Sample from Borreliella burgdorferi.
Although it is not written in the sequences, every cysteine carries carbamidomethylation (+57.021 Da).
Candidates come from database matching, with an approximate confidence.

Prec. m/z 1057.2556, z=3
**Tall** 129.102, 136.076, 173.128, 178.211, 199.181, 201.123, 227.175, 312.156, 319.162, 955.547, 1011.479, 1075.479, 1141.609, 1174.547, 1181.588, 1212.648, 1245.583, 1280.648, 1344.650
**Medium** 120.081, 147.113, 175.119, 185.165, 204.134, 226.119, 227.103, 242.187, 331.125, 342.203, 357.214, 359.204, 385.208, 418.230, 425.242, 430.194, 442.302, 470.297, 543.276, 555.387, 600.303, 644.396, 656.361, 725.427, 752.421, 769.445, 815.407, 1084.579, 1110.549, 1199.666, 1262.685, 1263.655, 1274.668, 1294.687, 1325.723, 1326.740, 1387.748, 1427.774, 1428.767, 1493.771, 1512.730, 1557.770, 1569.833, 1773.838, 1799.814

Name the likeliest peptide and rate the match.
IKDILGM(ox)SEGTIITLDKLAGEPVDILVN(deam)GK, 90%

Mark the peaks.
129.102 y1-H2O | 319.162 y3 | 1141.609 y11 | 955.547 y9 | 312.156 internal-PVD | 1212.648 y12 | 357.214 b3 | 418.230 y4 | 147.113 y1 | 204.134 y2 | 470.297 b4 | 1274.668 b12 | 1326.740 y13+i | 1387.748 b13 | 442.302 a4 | 385.208 internal-LVN(deam)G | 425.242 internal-PVDI | 1325.723 y13 | 342.203 internal-DIL | 242.187 b2 | 644.396 y6 | 1084.579 y10

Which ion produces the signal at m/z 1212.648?
The peak at m/z 1212.648 is y12: the last 12 residues (AGEPVDILVNGK), charge 1+.